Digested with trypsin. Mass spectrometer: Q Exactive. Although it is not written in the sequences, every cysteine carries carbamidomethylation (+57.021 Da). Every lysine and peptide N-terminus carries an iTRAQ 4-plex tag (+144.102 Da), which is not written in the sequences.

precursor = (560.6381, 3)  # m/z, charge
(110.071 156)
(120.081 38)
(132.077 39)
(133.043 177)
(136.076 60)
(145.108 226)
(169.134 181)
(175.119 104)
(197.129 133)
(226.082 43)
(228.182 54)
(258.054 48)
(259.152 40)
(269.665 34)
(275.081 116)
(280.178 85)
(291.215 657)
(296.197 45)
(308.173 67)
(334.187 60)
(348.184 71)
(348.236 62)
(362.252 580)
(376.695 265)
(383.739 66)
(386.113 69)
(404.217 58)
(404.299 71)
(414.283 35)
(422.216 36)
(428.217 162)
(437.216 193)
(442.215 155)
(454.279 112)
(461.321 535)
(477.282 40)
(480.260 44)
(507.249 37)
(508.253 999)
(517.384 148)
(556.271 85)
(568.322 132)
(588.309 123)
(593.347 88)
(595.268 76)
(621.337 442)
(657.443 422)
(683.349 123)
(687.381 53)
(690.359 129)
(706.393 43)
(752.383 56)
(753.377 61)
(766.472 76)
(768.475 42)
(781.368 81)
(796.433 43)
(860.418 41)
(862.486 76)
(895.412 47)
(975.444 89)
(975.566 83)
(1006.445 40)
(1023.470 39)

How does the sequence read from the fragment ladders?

Precursor m/z = 560.6381, charge = 3+, neutral mass = 1678.892 Da.

Take water plus a proton (19.018) as the start and read the y series from the C-terminus:
y1 291.215: +272.197 = K(+144.10)
y2 362.252: +71.037 = A
y3 461.321: +99.069 = V
y5 657.443: +196.122 = possibly P + V (order not shown)
Going from the last y ion to the whole peptide (MH+): 1022.46 = a gap, left open

b series from the N-terminal end, starting value H+ (1.007):
b1 308.173: +307.166 = Y with the terminal +144.10
b2 437.216: +129.043 = E
b3 508.253: +71.037 = A
b4 621.337: +113.084 = L/I
b5 781.368: +160.031 = C(+57.02)
b6 895.412: +114.044 = N
b7 1023.470: +128.058 = Q

What the steps support is YEALCNQ<gap 196.122>VAK; they leave the rest open. L is written for L/I.

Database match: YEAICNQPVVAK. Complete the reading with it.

Gap 196.122 -> PV (196.121)
Peptide mass: 1678.896 Da (calculated).

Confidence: high
Peaks accounted for: 291.215 (y1), 362.252 (y2), 461.321 (y3), 657.443 (y5), 308.173 (b1), 437.216 (b2), 508.253 (b3), 621.337 (b4), 781.368 (b5), 895.412 (b6), 1023.470 (b7), 768.475 (y6-NH3), 1006.445 (b7-NH3), 280.178 (a1), 480.260 (a3), 753.377 (a5), 169.134 (internal PV-CO), 197.129 (internal PV), 275.081 (internal CN), 296.197 (internal PVV), 133.043 (immonium C(cam)), 136.076 (immonium Y), 145.108 (intact tag)